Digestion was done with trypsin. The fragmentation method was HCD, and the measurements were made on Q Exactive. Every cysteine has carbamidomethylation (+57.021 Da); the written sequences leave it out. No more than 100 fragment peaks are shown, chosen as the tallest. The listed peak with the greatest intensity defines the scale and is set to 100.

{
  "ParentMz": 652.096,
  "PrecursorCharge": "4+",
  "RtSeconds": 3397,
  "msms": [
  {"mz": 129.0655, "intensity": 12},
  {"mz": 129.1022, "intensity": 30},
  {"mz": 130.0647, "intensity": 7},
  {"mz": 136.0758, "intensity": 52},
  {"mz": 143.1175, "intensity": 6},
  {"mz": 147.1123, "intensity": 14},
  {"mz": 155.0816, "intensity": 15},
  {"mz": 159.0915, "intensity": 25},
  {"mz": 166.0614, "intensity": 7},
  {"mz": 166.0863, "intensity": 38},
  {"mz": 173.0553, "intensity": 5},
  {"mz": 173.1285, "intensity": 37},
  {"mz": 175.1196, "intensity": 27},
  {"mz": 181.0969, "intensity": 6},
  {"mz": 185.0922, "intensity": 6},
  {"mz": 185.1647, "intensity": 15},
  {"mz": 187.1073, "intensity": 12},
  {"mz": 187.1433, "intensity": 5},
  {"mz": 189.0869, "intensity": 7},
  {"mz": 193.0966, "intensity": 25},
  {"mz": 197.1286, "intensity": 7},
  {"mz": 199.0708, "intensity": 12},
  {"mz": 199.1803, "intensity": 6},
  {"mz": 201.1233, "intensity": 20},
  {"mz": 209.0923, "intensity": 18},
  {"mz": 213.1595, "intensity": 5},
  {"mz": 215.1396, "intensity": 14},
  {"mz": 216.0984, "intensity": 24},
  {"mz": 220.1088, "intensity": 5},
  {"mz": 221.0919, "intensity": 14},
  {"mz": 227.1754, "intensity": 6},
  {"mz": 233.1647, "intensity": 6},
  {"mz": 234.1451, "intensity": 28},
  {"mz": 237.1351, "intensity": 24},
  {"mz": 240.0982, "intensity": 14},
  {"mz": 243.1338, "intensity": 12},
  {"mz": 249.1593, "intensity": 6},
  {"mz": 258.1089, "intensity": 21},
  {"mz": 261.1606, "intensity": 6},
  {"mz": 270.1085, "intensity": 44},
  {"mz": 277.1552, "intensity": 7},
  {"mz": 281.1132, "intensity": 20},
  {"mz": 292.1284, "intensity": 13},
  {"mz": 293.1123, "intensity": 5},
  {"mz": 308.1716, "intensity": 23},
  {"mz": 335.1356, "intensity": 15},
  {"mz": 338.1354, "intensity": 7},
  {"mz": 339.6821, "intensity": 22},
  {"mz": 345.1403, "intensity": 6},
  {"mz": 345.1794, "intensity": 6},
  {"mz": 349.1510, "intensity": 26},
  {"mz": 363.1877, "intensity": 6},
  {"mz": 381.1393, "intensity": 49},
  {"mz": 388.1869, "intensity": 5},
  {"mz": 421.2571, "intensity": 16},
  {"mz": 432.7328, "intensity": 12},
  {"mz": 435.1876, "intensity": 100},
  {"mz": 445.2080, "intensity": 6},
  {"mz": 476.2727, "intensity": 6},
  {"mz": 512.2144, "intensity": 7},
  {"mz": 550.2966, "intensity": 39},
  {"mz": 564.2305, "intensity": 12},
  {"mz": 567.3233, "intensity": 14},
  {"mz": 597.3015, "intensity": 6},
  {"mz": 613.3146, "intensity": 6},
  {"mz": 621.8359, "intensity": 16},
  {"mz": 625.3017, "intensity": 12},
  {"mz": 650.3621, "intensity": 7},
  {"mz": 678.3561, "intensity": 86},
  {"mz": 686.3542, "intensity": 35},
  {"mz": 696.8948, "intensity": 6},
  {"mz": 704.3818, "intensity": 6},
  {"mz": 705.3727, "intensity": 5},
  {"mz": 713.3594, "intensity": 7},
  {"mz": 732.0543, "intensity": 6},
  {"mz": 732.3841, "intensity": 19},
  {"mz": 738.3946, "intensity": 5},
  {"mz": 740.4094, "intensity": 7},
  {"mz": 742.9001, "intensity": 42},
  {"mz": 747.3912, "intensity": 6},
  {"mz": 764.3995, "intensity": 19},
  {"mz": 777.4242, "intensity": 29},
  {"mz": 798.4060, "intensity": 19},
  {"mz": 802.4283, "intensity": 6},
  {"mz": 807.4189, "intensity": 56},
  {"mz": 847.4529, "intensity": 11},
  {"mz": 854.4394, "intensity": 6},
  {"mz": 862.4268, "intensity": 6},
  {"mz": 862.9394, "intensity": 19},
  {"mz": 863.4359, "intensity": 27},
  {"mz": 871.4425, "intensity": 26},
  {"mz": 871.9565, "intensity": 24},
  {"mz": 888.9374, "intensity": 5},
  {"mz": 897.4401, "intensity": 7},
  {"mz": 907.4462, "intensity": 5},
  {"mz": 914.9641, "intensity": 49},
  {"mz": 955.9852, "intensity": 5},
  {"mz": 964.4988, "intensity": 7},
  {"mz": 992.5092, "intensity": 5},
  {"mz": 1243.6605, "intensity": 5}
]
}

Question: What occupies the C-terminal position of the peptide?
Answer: K (lysine).

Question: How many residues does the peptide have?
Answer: The peptide is 22 residues long.

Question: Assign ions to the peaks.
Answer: y_1 +K 147.1123 | y_2 +S 234.1451 | y_3 +E 363.1877 | y_4 +L 476.2727 | y_10^2 621.8359 | y_11^2 +E 686.3542 | y_12^2 +L 742.9001 | y_13^2 +E 807.4189 | y_14^2 +Q 871.4425 | y_15^2 +S 914.9641 | y_16^2 +V 964.4988 | b_2 +VH 237.1351 | b_3 +A 308.1716 | b_4 +L 421.2571 | b_5 +E 550.2966 | b_6 +Q 678.3561 | b_6^2 339.6821 | b_7 +V 777.4242 | b_8^2 +S 432.7328 | b_9 +Q 992.5092 | y_1-H2O 129.1022 | y_3-H2O 345.1794 | y_10-NH3^2 613.3146 | y_13-H2O^2 798.4060 | y_14-NH3^2 862.9394 | y_16-NH3^2 955.9852 | a_6 650.3621 | internal SQE 345.1403 | y_14-NH3^2 iso1 863.4359

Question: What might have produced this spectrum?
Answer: VHALEQVSQELETQLRMHLESK
Conf.: 99%
Could also be: n/a

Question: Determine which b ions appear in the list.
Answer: b2, b3, b4, b5, b6, b7, b8 and b9.

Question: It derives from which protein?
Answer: Phakinin (BFSP2, Q13515), residues 122 to 143.

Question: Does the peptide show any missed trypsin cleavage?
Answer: The enzyme failed to cut after R16, giving a count of 1.

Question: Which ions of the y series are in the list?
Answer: y1, y2, y3, y4, y10, y11, y12, y13, y14, y15 and y16.